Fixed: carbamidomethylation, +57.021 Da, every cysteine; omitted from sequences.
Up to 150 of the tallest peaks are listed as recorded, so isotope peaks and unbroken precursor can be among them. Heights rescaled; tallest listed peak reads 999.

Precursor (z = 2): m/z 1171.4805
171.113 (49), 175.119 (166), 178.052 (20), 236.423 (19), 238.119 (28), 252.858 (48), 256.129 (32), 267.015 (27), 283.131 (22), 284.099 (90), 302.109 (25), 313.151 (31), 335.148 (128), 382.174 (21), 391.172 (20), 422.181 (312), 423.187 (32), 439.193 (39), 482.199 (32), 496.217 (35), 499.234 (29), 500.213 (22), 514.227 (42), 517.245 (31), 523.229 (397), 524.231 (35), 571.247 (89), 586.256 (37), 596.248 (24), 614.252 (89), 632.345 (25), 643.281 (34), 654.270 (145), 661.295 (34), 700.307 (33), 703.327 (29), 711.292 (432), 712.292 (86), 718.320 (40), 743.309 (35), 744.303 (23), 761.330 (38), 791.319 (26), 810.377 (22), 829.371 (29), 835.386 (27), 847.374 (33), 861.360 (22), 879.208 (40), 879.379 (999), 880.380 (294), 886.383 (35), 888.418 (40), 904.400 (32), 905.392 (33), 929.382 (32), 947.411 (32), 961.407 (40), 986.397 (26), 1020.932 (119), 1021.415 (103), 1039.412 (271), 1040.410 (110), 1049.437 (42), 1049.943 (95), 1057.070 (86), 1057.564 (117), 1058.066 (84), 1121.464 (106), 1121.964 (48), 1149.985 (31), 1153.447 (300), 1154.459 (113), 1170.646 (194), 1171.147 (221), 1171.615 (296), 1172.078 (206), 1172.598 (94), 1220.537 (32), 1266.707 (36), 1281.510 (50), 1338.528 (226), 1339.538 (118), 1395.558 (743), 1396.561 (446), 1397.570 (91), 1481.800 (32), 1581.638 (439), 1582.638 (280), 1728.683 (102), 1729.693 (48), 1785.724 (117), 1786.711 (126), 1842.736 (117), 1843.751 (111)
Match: (carb)-GGSGPTGGFWGGQNCPAGMTSCR
Confidence: possible, 60%
Interpreted peaks: 175.119 [y1], 238.119 [internal-GPT-H2O], 256.129 [internal-GPT], 284.099 [b4-H2O], 302.109 [b4], 313.151 [internal-GPTG], 335.148 [y2], 422.181 [y3], 423.187 [y3 isotope], 482.199 [b6-H2O], 500.213 [b6], 523.229 [y4], 524.231 [y4 isotope], 586.256 [a8], 596.248 [b8-H2O], 614.252 [b8], 654.270 [y5], 711.292 [y6], 712.292 [y6 isotope], 743.309 [b9-H2O], 761.330 [b9], 791.319 [y14++], 861.360 [y8-H2O], 879.379 [y8], 880.380 [y8 isotope], 929.382 [b10-H2O], 947.411 [b10], 986.397 [b11-H2O], 1020.932 [y19++], 1021.415 [y9-H2O], 1039.412 [y9], 1040.410 [y9 isotope], 1049.437 [y20++], 1049.943 [y20++ isotope], 1121.464 [y22++], 1121.964 [y22++ isotope], 1153.447 [y10], 1154.459 [y10 isotope], 1281.510 [y11], 1338.528 [y12], 1339.538 [y12 isotope], 1395.558 [y13], 1396.561 [y13 isotope], 1397.570 [y13 2nd isotope], 1581.638 [y14], 1582.638 [y14 isotope], 1728.683 [y15], 1729.693 [y15 isotope], 1785.724 [y16], 1842.736 [y17], 1843.751 [y17 isotope]

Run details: Sample origin: Nematostella vectensis. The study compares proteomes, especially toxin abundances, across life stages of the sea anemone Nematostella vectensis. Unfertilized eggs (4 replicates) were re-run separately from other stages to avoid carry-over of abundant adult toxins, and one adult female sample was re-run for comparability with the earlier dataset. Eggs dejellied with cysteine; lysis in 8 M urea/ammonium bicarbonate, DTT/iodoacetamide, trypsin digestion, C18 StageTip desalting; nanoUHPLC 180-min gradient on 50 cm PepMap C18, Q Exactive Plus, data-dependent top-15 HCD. The peptides come from proteins digested with trypsin. Fragmentation mode: HCD.